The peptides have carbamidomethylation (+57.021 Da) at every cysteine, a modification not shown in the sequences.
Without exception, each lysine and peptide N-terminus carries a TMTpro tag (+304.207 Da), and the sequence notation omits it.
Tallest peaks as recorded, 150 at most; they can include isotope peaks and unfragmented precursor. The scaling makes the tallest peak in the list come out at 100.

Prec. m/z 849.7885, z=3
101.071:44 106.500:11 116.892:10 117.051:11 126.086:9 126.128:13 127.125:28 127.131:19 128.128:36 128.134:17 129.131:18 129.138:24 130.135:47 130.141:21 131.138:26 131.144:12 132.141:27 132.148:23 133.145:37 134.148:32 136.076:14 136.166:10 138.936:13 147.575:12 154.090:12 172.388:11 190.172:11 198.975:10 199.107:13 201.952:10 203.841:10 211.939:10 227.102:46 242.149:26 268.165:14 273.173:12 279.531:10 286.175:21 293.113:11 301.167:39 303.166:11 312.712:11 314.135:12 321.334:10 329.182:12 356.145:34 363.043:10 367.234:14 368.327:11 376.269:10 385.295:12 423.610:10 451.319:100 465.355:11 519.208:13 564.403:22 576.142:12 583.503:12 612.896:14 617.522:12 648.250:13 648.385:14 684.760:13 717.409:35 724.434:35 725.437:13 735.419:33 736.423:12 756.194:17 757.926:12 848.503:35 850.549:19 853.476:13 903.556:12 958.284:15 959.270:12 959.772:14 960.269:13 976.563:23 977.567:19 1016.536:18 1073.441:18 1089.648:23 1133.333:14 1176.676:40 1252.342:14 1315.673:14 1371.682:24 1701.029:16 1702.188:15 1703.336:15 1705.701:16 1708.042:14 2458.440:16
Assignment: TIESIQLSPEEYECLK
Probability: 99%
Modifications: only the fixed ones
Error: +0.1 ppm
Share of listed intensity explained: 54%
Bond coverage: 10 of 15
Protein: Mitochondrial ribonuclease P catalytic subunit (PRORP, O15091)
Species: Homo sapiens
Measured neutral mass: 2546.344 Da
Peaks accounted for: {"451.319": "y1", "564.403": "y2", "724.434": "y3", "853.476": "y4", "1016.536": "y5", "1371.682": "y8", "648.385": "b3", "735.419": "b4", "976.563": "b6", "1089.648": "b7", "1176.676": "b8", "717.409": "b4-H2O", "314.135": "internal SPE", "329.182": "internal SIQ", "356.145": "internal PEE", "519.208": "internal PEEY", "648.250": "internal PEEYE", "101.071": "imm Q", "136.076": "imm Y", "126.128": "reporter ion", "127.125": "reporter ion", "127.131": "reporter ion", "128.128": "reporter ion", "128.134": "reporter ion", "129.131": "reporter ion", "129.138": "reporter ion", "130.135": "reporter ion", "130.141": "reporter ion", "131.138": "reporter ion", "131.144": "reporter ion", "132.141": "reporter ion", "132.148": "reporter ion", "133.145": "reporter ion", "134.148": "reporter ion", "725.437": "y3 13C", "736.423": "b4 13C", "977.567": "b6 13C"}

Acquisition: The origin of the sample is Homo sapiens. Sample conditions: run type: fraction series; extract: whole proteome (no phospho-enrichment); tmt channels: vehicle (DMSO) or ALK inhibitor (AL1), monoculture or coculture with fibroblasts, 4 replicates each; fraction: 11. Peptides were produced with trypsin as the protease. MS/MS on Q Exactive, fragmentation by HCD.